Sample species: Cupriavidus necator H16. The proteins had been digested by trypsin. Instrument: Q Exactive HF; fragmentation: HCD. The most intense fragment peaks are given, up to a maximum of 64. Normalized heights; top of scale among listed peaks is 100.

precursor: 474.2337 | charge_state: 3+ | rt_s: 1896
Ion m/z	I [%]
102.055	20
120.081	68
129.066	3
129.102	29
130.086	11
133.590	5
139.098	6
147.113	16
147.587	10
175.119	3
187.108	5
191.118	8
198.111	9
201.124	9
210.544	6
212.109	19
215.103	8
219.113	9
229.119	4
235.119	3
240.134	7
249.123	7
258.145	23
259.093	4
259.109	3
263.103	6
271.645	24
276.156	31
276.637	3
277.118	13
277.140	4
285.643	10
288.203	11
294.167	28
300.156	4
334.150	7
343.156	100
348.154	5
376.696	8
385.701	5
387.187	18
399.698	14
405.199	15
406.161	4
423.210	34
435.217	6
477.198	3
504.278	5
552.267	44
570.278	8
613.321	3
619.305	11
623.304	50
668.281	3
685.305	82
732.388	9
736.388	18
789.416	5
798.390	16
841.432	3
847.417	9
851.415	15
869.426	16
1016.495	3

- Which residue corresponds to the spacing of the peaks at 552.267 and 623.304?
  The spacing comes out at 71.037. That corresponds to alanine (A), residue mass 71.037.

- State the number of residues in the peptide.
  Number of residues: 11.

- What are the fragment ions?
  y1+ at 147.113 | y2+ at 276.156 | y3+ at 405.199 | y4+ at 552.267 | y4++ at 276.637 | y5+ at 623.304 | y6+ at 736.388 | y7+ at 851.415 | b2+ at 294.167 | b2++ at 147.587 | b3+ at 423.210 | b3++ at 212.109 | b4+ at 570.278 | b4++ at 285.643 | b5+ at 685.305 | b5++ at 343.156 | b6+ at 798.390 | b6++ at 399.698 | b7+ at 869.426 | b7++ at 435.217 | b8+ at 1016.495 | y1-H2O+ at 129.102 | y1-NH3+ at 130.086 | y2-H2O+ at 258.145 | y3-H2O+ at 387.187 | b2-NH3+ at 277.140 | b5-NH3+ at 668.281 | b5-H2O++ at 334.150 | a7+ at 841.432 | int AF-CO at 191.118 | int DL-CO at 201.124 | int AF at 219.113 | int DL at 229.119 | int EF-CO at 249.123 | int EE at 259.093 | int EF-H2O at 259.109 | int FD at 263.103 | int EF at 277.118 | int DLA at 300.156 | int AFE at 348.154 | int FEE at 406.161 | int AFEE at 477.198 | immonium E at 102.055 | immonium F at 120.081

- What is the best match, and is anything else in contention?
  1. RHEFDLAFEEK	firm

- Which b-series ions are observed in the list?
  b2, b3, b4, b5, b6, b7 and b8.

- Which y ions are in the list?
  y1, y2, y3, y4, y5, y6 and y7.

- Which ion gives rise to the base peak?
  The annotation at m/z 343.156 is b5++, which stands for the first 5 residues (RHEFD), charge 2+.